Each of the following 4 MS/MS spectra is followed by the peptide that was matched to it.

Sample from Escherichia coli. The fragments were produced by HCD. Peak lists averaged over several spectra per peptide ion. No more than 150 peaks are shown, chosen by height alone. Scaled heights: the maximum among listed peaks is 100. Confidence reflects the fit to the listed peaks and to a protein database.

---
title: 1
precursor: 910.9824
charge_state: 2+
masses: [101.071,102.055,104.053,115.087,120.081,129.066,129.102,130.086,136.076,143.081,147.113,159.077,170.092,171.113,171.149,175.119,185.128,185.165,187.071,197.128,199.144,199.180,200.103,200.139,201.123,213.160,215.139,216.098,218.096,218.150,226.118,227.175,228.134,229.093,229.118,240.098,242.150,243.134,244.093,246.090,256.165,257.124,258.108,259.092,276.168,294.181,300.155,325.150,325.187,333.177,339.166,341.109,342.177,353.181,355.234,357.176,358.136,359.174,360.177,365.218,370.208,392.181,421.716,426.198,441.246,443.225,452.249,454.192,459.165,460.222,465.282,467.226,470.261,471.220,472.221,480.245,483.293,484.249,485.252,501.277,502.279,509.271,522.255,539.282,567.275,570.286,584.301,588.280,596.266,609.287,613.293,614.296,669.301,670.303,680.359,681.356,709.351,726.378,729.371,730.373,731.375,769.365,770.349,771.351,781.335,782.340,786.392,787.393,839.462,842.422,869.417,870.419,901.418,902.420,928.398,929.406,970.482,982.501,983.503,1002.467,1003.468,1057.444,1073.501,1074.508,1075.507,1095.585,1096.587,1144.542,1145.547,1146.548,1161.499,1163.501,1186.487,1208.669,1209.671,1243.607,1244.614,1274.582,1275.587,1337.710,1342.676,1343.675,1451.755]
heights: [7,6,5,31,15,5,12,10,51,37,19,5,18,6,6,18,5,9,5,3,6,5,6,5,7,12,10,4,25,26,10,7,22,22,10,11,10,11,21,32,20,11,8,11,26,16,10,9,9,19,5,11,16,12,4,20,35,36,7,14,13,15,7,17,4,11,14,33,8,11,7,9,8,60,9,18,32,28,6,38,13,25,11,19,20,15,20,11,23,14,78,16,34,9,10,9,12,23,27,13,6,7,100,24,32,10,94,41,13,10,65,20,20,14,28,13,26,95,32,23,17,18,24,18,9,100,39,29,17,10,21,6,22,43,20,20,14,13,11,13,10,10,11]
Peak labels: 147.113 y1, 294.181 y2, 365.218 y3, 452.249 y4, 509.271 y5, 669.301 y6, 770.349 y7, 869.417 y8, 982.501 y9, 1095.585 y10, 1208.669 y11, 1337.710 y12, 1451.755 y13, 143.081 b1, 256.165 b2, 370.208 b3, 484.249 b4, 613.293 b5, 726.378 b6, 839.462 b7, 129.102 y1-H2O, 130.086 y1-NH3, 276.168 y2-H2O, 353.181 b3-NH3, 467.226 b4-NH3, 596.266 b5-NH3, 709.351 b6-NH3, 115.087 a1, 159.077 internal-SA, 185.165 internal-LV-CO, 199.180 internal-II-CO, 200.139 internal-LN-CO, 201.123 internal-VT, 213.160 internal-LV, 215.139 internal-EI-CO, 216.098 internal-GSA, 227.175 internal-II, 228.134 internal-LN, 229.093 internal-NN, 243.134 internal-EI, 244.093 internal-NE, 339.166 internal-NEI-H2O, 342.177 internal-LNN, 357.176 internal-NEI, 358.136 internal-NNE, 470.261 internal-NEII, 471.220 internal-LNNE, 102.055 immonium E, 120.081 immonium F, 472.221 internal-LNNE iso1, 485.252 b4 iso1, 614.296 b5 iso1, 670.303 y6 iso1, 771.351 y7 iso1, 870.419 y8 iso1, 983.503 y9 iso1, 1096.587 y10 iso1, 1209.671 y11 iso1
Top candidate: (+43.01)-VLNNEIILVTC(+57.02)GSAFK (near certain)
PTMs: carbamylation on the N-terminus and carbamidomethylation on C11
Theoretical neutral mass: 1819.9502 Da
Backbone bonds with an ion: 15 of 15

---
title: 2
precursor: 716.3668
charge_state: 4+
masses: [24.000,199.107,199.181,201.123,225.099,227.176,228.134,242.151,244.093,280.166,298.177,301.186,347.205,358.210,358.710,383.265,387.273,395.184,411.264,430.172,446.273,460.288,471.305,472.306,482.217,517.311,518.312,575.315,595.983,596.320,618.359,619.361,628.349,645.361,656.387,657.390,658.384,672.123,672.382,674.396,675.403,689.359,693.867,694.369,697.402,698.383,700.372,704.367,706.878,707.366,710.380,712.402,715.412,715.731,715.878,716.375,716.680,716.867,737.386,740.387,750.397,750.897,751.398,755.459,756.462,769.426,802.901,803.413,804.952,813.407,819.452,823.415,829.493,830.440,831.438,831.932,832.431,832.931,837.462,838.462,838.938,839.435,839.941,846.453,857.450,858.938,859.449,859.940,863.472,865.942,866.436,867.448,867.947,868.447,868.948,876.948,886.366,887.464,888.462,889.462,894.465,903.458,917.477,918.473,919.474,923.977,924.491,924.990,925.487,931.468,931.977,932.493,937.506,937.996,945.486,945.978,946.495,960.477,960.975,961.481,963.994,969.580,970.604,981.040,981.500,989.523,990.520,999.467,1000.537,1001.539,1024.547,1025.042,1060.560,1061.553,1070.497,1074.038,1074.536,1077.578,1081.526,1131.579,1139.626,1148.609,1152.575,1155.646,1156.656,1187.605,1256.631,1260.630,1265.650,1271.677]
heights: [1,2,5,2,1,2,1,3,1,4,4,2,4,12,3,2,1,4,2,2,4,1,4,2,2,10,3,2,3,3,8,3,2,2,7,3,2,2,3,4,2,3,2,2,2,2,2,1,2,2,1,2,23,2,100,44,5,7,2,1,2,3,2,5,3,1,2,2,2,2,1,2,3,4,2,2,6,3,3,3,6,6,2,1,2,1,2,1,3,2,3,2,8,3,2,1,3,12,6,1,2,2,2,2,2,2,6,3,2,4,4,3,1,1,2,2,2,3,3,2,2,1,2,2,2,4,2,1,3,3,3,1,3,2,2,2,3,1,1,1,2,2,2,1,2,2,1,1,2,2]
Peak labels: 460.288 y4, 517.311 y5, 618.359 y6, 358.210 y7 2+, 830.440 y8, 887.464 y9, 1000.537 y10, 1131.579 y11, 932.493 y17 2+, 823.415 y23 3+, 395.184 b3, 482.217 b4, 886.366 b8, 999.467 b9, 1070.497 b10, 866.436 b15 2+, 697.402 y7-H2O, 698.383 y7-NH3, 813.407 y8-NH3, 923.977 y17-NH3 2+, 740.387 b13-H2O 2+, 857.450 b15-H2O 2+, 716.375 precursor 4+, 242.151 internal-GAL, 358.710 y7 2+ iso1, 518.312 y5 iso1, 619.361 y6 iso1, 831.438 y8 iso1, 888.462 y9 iso1, 889.462 y9 iso2, 1001.539 y10 iso1
Top candidate: AWHSSSETIAKIK(+58.01)YAMIGDPTGALTR (near certain)
PTMs: carboxymethylation on K13
Theoretical neutral mass: 2861.4382 Da
Backbone bonds with an ion: 13 of 25

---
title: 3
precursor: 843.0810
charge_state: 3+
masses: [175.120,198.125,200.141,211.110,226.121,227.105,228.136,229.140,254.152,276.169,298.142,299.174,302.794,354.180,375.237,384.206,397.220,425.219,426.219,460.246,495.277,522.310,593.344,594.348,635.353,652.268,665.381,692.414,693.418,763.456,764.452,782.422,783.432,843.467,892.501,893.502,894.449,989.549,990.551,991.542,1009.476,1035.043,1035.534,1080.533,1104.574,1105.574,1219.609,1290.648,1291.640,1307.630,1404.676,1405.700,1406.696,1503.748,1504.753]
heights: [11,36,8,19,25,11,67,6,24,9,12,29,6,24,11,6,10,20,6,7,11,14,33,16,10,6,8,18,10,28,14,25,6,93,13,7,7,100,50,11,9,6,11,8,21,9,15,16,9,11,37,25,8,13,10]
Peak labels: 175.120 y1, 276.169 y2, 375.237 y3, 522.310 y4, 593.344 y5, 692.414 y6, 763.456 y7, 892.501 y8, 989.549 y9, 495.277 y9 2+, 1104.574 y10, 1219.609 y11, 1290.648 y12, 1404.676 y13, 1503.748 y14, 894.449 y16 2+, 1035.043 y19 2+, 200.141 internal-VQ-CO, 227.105 internal-PE, 228.136 internal-VQ, 298.142 internal-PEA, 299.174 internal-VQA, 384.206 internal-FHV, 594.348 internal-PIFHV, 229.140 internal-VQ iso1, 693.418 y6 iso1, 764.452 y7 iso1, 893.502 y8 iso1, 990.551 y9 iso1, 991.542 y9 iso2, 1035.534 y19 2+ iso1, 1105.574 y10 iso1, 1291.640 y12 iso1, 1405.700 y13 iso1, 1406.696 y13 iso2, 1504.753 y14 iso1
Top candidate: (+100.02)-MVQAPIFHVNADDPEAVAFVTR (near certain)
PTMs: succinylation on the N-terminus
Theoretical neutral mass: 2526.2213 Da
Backbone bonds with an ion: 16 of 21

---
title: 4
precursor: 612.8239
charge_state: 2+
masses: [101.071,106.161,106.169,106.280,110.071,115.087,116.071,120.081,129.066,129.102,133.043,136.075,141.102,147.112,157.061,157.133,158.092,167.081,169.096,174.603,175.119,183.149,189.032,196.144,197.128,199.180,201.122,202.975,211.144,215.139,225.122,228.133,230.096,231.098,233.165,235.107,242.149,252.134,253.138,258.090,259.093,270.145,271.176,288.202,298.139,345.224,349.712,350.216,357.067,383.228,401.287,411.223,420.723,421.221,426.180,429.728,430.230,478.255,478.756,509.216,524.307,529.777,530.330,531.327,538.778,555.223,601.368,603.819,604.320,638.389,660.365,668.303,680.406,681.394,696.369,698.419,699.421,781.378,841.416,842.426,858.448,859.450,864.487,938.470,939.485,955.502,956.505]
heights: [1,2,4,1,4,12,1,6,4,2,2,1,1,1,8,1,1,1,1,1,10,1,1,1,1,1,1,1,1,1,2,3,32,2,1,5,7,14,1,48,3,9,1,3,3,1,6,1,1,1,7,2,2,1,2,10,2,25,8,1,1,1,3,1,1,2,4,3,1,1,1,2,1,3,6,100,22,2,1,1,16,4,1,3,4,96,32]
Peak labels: 175.119 y1, 288.202 y2, 401.287 y3, 530.330 y4, 601.368 y5, 698.419 y6, 349.712 y6 2+, 858.448 y7, 429.728 y7 2+, 955.502 y8, 478.255 y8 2+, 157.061 b1, 270.145 b2, 158.092 y1-NH3, 271.176 y2-NH3, 680.406 y6-H2O, 681.394 y6-NH3, 841.416 y7-NH3, 420.723 y7-H2O 2+, 938.470 y8-NH3, 252.134 b2-H2O, 509.216 b4-H2O, 129.066 a1, 242.149 a2, 603.819 precursor-H2O 2+, 141.102 internal-PA-CO, 169.096 internal-PA, 183.149 internal-LP-CO, 211.144 internal-LP, 230.096 internal-PC(+57.02)-CO, 258.090 internal-PC(+57.02), 298.139 internal-PAE, 411.223 internal-PAEL, 426.180 internal-PC(+57.02)PA, 524.307 internal-PAELL, 555.223 internal-PC(+57.02)PAE, 668.303 internal-PC(+57.02)PAEL, 101.071 immonium Q, 133.043 immonium C(cam), 231.098 internal-PC(+57.02)-CO iso1, 253.138 b2-H2O iso1, 259.093 internal-PC(+57.02) iso1, 350.216 y6 2+ iso1, 421.221 y7-H2O 2+ iso1, 430.230 y7 2+ iso1, 478.756 y8 2+ iso1, 531.327 y4 iso1, 604.320 precursor-H2O 2+ iso1, 699.421 y6 iso1, 842.426 y7-NH3 iso1, 859.450 y7 iso1, 956.505 y8 iso1
Top candidate: (+27.99)-QLPC(+57.02)PAELLR (near certain)
PTMs: formylation on the N-terminus and carbamidomethylation on C4
Theoretical neutral mass: 1223.6332 Da
Backbone bonds with an ion: 9 of 9